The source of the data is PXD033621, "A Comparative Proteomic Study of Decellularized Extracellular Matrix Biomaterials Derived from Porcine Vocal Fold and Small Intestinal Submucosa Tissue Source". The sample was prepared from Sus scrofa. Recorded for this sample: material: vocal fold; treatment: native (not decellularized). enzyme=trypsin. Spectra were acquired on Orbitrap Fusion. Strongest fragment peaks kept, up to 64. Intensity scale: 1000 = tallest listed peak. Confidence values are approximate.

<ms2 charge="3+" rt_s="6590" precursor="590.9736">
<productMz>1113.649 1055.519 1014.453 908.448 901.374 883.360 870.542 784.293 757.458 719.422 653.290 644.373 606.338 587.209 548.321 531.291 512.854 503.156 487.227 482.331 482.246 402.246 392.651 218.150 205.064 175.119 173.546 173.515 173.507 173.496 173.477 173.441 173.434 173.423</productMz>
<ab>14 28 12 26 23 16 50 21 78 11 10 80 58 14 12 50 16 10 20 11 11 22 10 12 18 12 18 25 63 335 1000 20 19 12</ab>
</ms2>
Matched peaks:
| m/z | ion |
|---|---|
| 175.119 | y1 |
| 402.246 | y3 |
| 531.291 | y4 |
| 644.373 | y5 |
| 757.458 | y6 |
| 870.542 | y7 |
| 587.209 | b6 |
| 901.374 | b10 |
| 1014.453 | b11 |
| 784.293 | b9-H2O |
| 883.360 | b10-H2O |
| 205.064 | a2 |
Leading candidate: AC[Carboxymethyl]ADPAAGSVILLENLR
Estimated confidence: 99%
Elemental formula: C75H127N21O26S | Error: +0.4 ppm | Share of listed intensity explained: 19% | Bond coverage: 7 of 16 | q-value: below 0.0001 | Neutral mass: 1769.899 Da | Residues whose order the peaks leave open: A1-A6, A7-V10, N15-L16